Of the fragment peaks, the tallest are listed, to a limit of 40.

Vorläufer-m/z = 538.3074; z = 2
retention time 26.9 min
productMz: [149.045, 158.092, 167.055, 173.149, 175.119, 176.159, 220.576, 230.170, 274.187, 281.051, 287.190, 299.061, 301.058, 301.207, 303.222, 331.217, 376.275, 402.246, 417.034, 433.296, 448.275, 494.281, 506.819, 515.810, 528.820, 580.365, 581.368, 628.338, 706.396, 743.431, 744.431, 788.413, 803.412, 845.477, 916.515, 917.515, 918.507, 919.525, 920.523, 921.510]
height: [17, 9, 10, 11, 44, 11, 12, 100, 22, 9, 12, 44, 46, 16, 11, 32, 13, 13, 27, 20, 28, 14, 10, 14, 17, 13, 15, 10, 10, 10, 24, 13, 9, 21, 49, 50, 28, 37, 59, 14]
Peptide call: (tmt)-AFPENLR
Match confidence: highly likely
Could also be: -
Modified residues: a TMT 6/10/11-plex tag on the N-terminus; Theoretical neutral mass: 1074.6025 Da; Precursor error: -2.1 ppm; Bond coverage: 5 of 6; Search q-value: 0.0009; Source protein: Molybdopterin-guanine dinucleotide biosynthesis protein MobB (DQK91_14545, A0A6P1ZEX9); Species: Oceanidesulfovibrio marinus; Neutral mass: 1074.600 Da; Order taken from the database: P3-E4
Annotated peaks: y1 +R = 175.119 | y3 +NL = 402.246 | y5 +PE = 628.338 | b1 +(tmt)-A = 301.207 | b2 +F = 448.275 | b5 +PEN = 788.413 | y1-17 = 158.092 | cleaved tag = 230.170

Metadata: Material from Oceanidesulfovibrio marinus was analysed. Experimental condition: run type: fraction series; strain: CS1; material: cells. The enzyme used for digestion was trypsin. The instrument was Q Exactive Plus, and the fragmentation method was HCD.